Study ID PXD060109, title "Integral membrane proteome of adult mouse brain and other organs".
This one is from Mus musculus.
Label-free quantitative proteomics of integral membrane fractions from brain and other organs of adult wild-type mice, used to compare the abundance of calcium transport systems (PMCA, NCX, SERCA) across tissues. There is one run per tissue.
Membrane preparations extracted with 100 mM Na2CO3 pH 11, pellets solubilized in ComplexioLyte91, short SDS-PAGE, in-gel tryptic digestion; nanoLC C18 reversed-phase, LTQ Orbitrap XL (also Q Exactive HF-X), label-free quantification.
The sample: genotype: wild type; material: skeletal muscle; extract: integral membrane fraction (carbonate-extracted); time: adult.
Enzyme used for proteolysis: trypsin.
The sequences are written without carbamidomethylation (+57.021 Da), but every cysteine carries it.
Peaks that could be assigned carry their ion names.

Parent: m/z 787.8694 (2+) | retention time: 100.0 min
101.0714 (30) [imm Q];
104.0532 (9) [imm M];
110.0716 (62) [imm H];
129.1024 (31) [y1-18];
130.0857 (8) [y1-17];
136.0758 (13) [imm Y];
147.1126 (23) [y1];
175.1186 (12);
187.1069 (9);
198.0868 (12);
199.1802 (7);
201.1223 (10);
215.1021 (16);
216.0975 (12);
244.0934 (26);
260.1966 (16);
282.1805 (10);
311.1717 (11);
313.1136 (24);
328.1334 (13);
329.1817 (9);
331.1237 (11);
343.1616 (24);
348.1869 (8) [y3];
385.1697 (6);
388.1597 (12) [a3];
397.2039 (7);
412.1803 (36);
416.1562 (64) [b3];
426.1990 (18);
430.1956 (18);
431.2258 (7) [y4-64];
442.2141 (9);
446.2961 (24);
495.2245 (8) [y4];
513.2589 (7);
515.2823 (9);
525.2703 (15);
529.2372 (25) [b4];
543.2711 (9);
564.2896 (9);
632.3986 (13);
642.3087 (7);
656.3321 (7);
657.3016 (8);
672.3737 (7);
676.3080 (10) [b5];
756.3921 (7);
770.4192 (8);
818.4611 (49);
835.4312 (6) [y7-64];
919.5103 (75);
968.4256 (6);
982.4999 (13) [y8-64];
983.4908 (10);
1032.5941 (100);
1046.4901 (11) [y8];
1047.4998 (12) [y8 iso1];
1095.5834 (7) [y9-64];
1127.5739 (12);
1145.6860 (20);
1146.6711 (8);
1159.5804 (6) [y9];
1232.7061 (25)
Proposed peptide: (fo)-SYHIFYQIM(ox)SNK
Confidence: 0.65
Lower-ranked matches: S(fo)YHIFYQIM(ox)SNK (prob. 0.20)
The fragments leave the site open.
Observed mass: 1573.724 Da